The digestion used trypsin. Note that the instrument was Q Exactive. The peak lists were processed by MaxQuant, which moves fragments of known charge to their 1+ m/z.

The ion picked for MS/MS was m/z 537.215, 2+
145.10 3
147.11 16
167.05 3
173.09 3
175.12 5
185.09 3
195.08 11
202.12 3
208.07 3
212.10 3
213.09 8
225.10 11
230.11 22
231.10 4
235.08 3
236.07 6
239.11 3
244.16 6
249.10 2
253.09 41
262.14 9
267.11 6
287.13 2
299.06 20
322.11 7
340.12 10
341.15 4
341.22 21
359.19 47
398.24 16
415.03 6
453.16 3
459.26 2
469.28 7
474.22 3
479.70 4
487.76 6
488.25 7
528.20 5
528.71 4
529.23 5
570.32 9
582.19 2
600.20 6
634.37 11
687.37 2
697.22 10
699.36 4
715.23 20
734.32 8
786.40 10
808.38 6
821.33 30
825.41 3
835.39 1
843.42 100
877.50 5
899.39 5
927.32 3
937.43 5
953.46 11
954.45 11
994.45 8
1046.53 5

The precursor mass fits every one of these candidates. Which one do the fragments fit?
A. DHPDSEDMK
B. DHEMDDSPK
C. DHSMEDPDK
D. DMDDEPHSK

Option C. Matched b and y ions per candidate: 5 for A, 6 for B, 11 for C and 3 for D.

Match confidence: 99%
What each peak is:
| m/z | ion |
|---|---|
| 359.19 | y3 |
| 253.09 | b2 |
| 821.33 | y7 |
| 715.23 | b6 |
| 147.11 | y1 |
| 225.10 | a2 |
| 697.22 | b6-H2O |
| 340.12 | b3 |
| 262.14 | y2 |
| 322.11 | b3-H2O |
| 600.20 | b5 |
| 479.70 | y8^2+ |
| 474.22 | y4 |
| 235.08 | b2-H2O |
| 927.32 | b8 |
| 453.16 | b4-H2O |
| 582.19 | b5-H2O |